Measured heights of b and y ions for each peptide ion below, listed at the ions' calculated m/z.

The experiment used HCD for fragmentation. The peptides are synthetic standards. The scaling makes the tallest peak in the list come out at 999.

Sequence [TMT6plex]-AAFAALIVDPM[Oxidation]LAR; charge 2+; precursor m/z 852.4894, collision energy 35
175.119|266 y1
246.156|33 y2
301.207|500 b1
359.240|33 y3
372.244|566 b2
519.313|500 b3
522.299|166 y9²⁺
590.350|566 b4
603.328|999 y5
661.387|833 b5
774.471|799 b6
887.555|433 b7
986.624|166 b8
1101.651|733 b9

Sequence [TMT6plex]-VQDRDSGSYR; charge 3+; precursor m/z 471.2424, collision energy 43
175.119|999 y1
329.239|240 b1
338.182|60 y2
364.716|30 b4²⁺
420.702|90 y7²⁺
422.230|20 b5²⁺
425.214|60 y3
457.297|110 b2
465.746|20 b6²⁺
482.236|140 y4
494.256|60 b7²⁺
537.773|30 b8²⁺
542.244|30 y9²⁺
569.268|300 y5
572.324|200 b3
684.295|130 y6

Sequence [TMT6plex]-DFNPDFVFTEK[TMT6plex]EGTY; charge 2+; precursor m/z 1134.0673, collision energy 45
345.197|999 b1
492.266|240 b2
606.308|290 b3
703.361|50 b4
818.388|270 b5
826.451|50 y5
955.493|10 y6
965.457|50 b6
1056.541|20 y7
1064.525|30 b7